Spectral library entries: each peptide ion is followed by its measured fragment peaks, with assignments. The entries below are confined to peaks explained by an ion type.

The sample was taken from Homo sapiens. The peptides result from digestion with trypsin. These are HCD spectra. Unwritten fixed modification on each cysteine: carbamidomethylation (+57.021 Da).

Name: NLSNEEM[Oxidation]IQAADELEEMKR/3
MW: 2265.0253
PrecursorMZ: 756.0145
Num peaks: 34
175.119 113 y1
200.139 999 a2
202.082 57 internal SN
211.108 81 b2-NH3
228.134 378 b2
297.156 54 b3-H2O
303.214 46 y2
315.166 62 b3
331.126 51 internal SNE
434.255 92 y3
563.297 116 y4
596.288 65 y10 2+
651.807 79 y11-NH3 2+
660.317 72 y11 2+
692.342 137 y5
716.858 79 y12 2+
790.377 103 y13 2+
805.424 109 y6
845.894 56 y14-H2O 2+
854.897 108 y14 2+
910.415 50 y15-H2O 2+
919.414 84 y15 2+
934.467 135 y7
976.440 106 y16 2+
987.957 154 y17-CH4SO 2+
1011.448 76 y17-NH3 2+
1019.958 374 y17 2+
1049.492 229 y8
1120.530 295 y9
1191.569 362 y10
1301.617 46 y11-H2O
1302.604 77 y11-NH3
1319.627 182 y11
1432.711 74 y12
Confidence: 99%

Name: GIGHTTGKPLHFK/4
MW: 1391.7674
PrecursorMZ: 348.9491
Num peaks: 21
110.072 303 Imm-H
120.081 141 Imm-F
129.102 738 y1-H2O
130.086 169 y1-NH3
143.118 999 a2
147.113 180 y1
167.093 171 internal GH-CO
171.113 62 b2
186.124 126 internal GK
195.088 586 internal GH
251.150 54 internal LH
257.139 37 internal HF-CO
278.124 46 internal GHT-H2O
285.134 110 internal HF
294.181 149 y2
296.135 132 internal GHT
431.240 170 y3
495.269 54 internal PLHF
544.326 92 y4
641.376 396 y5
826.497 47 y7
Confidence: 99%

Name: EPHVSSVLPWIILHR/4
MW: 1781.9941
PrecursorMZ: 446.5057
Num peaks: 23
159.092 29 Imm-W
175.119 65 y1
256.145 138 internal PW-CO
284.140 291 internal PW
312.194 290 y7 3+
346.148 27 b3-H2O
349.888 43 y8 3+
397.224 100 internal LPW
410.746 32 y6-NH3 2+
419.259 85 y6 2+
425.264 144 y3
467.786 999 y7 2+
524.328 114 y8 2+
532.253 94 b5-H2O
538.347 290 y4
619.284 136 b6-H2O
637.296 24 b6
651.431 370 y5
718.353 297 b7-H2O
736.364 85 b7
831.437 48 b8-H2O
837.511 140 y6
849.447 34 b8
Confidence: 99%

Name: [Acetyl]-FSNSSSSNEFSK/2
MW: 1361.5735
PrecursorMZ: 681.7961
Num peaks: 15
120.081 284 Imm-F
162.091 999 a1
234.144 140 y2
249.123 162 a2
259.108 376 b2-H2O
373.150 96 b3-H2O
381.213 108 y3
391.161 124 b3
478.190 87 b4
711.326 95 y6
798.363 158 y7
885.390 379 y8
972.421 165 y9
1086.470 387 y10
1173.494 97 y11
Confidence: 99%

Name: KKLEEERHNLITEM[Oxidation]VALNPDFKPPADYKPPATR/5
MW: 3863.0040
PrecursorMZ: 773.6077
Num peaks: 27
129.102 514 b2 2+
175.119 119 y1
213.087 142 internal PD
271.158 304 y5 2+
276.170 164 internal FK
360.155 152 internal PDF
381.176 175 internal PPAD
444.255 200 y4
488.249 269 internal PDFK
540.960 144 b13 3+
541.308 954 y5
558.293 141 y10 2+
567.298 167 y15 3+
589.971 347 b14 3+
606.820 999 y11 2+
639.350 147 b10 2+
672.334 220 internal PPADYK
695.892 222 b11 2+
810.936 329 b13 2+
832.464 139 y7
850.441 410 y15 2+
884.455 769 b14 2+
907.464 141 y16 2+
933.984 199 b15 2+
969.506 324 b16 2+
1026.052 123 b17 2+
1212.634 749 y11
Confidence: 99%